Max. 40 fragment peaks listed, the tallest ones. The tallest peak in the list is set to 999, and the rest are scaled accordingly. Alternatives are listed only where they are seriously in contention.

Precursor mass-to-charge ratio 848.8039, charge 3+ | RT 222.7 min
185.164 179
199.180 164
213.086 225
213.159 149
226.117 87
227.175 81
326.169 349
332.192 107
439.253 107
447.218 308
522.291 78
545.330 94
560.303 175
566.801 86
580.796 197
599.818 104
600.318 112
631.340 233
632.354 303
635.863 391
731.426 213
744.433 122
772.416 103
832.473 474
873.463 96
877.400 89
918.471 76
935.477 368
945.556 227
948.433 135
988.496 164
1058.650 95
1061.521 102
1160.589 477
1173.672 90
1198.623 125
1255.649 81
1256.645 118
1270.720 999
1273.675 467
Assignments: 1270.720 [y12], 832.473 [y8], 635.863 [y12^2], 326.169 [int IPD], 632.354 [y6], 945.556 [y9], 213.086 [int PD], 731.426 [y7], 185.164 [a2], 199.180 [int LL-CO], 213.159 [b2], 1256.645 [b12-H2O], 439.253 [int IPDL], 1058.650 [y10], 545.330 [y5], 1173.672 [y11], 226.117 [int PGA], 227.175 [int LL]
Plausible peptides:
1. VIASSK[Carboxymethyl]EYPGAIPDLLTVSGDLIK (prob. 35%)
Neutral mass: 2543.390 Da

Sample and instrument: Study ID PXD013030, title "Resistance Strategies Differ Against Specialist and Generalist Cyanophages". The sample: organism: Synechococcus; treatment: cyanophage infection. Peptides were produced with trypsin as the protease. For these measurements the instrument was Q Exactive and fragmentation was done by HCD.